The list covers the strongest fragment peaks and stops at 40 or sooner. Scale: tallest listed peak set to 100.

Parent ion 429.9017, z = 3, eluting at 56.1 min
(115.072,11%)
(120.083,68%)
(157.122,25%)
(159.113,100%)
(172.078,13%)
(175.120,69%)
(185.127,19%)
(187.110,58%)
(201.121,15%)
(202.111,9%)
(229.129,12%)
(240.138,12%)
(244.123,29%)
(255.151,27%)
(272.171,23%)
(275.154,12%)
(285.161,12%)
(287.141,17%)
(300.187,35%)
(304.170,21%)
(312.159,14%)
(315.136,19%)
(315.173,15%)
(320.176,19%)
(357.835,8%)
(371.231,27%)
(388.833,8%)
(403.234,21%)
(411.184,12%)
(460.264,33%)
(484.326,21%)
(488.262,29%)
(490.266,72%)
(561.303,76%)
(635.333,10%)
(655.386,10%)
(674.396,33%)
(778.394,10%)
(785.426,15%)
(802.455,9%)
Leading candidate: SVLADQLASVER
Assignment confidence: almost certain, 99%
Next best: n/a
Modified residues: none
Monoisotopic mass: 1286.6830 Da
Precursor mass error: +0.2 ppm
Intensity explained: 47%
Bonds covered: 8 of 11
Precursor neutral mass: 1286.683 Da
Order taken from the database: S1-V2, L3-A4, V10-E11
Labelled peaks: 159.113 (a2); 561.303 (y5); 490.266 (y4); 175.120 (y1); 187.110 (b2); 674.396 (y6); 371.231 (b4); 403.234 (y3); 287.141 (y2-NH3); 785.426 (y7-NH3); 802.455 (y7)

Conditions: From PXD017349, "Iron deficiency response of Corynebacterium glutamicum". Species: Corynebacterium glutamicum ATCC 13032. Sample conditions: strain: ATCC 13032; genotype: wild type; material: cells; medium: glucose minimal medium; time: late exponential phase; treatment: regular iron; dose: 36 µM iron. The proteins had been digested by trypsin. Tandem mass spectra were obtained on TripleTOF 6600.